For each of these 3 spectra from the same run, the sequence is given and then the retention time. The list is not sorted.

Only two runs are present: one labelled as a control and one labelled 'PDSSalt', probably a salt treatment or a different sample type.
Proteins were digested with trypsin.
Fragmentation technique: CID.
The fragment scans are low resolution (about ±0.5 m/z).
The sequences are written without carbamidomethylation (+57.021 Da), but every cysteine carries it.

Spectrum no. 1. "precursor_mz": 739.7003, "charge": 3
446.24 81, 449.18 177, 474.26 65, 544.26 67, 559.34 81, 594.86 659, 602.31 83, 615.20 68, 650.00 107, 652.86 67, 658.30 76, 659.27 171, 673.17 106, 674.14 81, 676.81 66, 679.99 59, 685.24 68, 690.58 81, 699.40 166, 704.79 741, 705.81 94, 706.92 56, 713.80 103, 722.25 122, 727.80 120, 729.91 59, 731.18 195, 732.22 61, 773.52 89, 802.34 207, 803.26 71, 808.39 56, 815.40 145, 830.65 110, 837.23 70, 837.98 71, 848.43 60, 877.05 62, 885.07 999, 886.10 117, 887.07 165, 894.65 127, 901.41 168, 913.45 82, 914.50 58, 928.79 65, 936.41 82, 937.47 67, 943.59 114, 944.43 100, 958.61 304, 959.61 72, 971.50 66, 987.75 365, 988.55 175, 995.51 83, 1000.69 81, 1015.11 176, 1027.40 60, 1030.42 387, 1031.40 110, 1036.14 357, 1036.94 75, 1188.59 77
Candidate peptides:
1. STLFPNFGSMFSVAEQQQAK (90%)
Explained peaks: {"449.18": "b4", "474.26": "y4", "559.34": "y10-H2O++", "602.31": "y5", "615.20": "b11++", "659.27": "b12++", "699.40": "b13-H2O++", "731.18": "y6", "732.22": "y6 M+1", "802.34": "y7", "803.26": "y7 M+1", "808.39": "b15++", "885.07": "y16++", "901.41": "y8", "936.41": "b17++", "958.61": "y17++", "971.50": "y9-NH3", "1000.69": "b18++", "1015.11": "y18++", "1036.14": "b19++"}
RT: 81.6 min

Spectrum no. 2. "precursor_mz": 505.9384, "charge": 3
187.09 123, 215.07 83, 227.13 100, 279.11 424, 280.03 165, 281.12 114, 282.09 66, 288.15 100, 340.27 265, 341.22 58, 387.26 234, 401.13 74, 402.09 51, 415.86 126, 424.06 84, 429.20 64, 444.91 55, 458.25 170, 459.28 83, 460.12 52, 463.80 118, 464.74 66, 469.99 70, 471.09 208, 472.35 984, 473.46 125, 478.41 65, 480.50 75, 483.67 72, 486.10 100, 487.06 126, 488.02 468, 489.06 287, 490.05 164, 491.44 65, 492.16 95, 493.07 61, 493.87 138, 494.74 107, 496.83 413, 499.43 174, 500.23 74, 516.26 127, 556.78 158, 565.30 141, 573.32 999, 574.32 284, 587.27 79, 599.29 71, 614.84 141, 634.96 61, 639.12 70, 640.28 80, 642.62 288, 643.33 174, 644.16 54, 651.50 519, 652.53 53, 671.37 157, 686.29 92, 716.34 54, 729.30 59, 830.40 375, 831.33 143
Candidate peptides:
1. TIVDSAENLGEVLR (99%)
Explained peaks: {"187.09": "a2", "215.07": "b2", "288.15": "y2", "387.26": "y3", "415.86": "b8++", "429.20": "b4", "472.35": "b9++", "516.26": "y4 or b5", "565.30": "b11++", "573.32": "y5", "574.32": "y5 M+1", "587.27": "b6", "614.84": "b12++", "651.50": "y12++", "671.37": "b13++", "686.29": "y6", "716.34": "b7", "830.40": "b8", "831.33": "b8 M+1"}
RT: 65.8 min

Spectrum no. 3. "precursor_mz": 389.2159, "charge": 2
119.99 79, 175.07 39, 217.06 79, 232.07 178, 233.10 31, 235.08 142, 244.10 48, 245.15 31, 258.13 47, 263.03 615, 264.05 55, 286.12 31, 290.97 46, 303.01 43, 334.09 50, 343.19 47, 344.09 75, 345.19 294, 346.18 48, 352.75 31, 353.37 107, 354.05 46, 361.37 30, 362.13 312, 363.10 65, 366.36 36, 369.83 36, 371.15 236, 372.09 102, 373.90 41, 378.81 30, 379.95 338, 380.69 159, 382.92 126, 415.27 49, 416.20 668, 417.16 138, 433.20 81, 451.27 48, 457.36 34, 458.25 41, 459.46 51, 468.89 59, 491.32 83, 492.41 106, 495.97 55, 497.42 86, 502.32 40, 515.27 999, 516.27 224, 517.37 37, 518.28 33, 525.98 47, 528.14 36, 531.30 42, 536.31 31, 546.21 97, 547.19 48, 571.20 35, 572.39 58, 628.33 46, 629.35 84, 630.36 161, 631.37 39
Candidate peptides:
1. FDVALGR (99%)
Explained peaks: {"175.07": "y1", "232.07": "y2", "235.08": "a2", "263.03": "b2", "334.09": "a3", "344.09": "b3-H2O", "345.19": "y3", "362.13": "b3", "363.10": "b3 M+1", "379.95": "precursor-H2O++", "416.20": "y4", "417.16": "y4 M+1", "433.20": "b4", "515.27": "y5", "516.27": "y5 M+1", "528.14": "b5-H2O", "546.21": "b5", "630.36": "y6", "631.37": "y6 M+1"}
RT: 40.2 min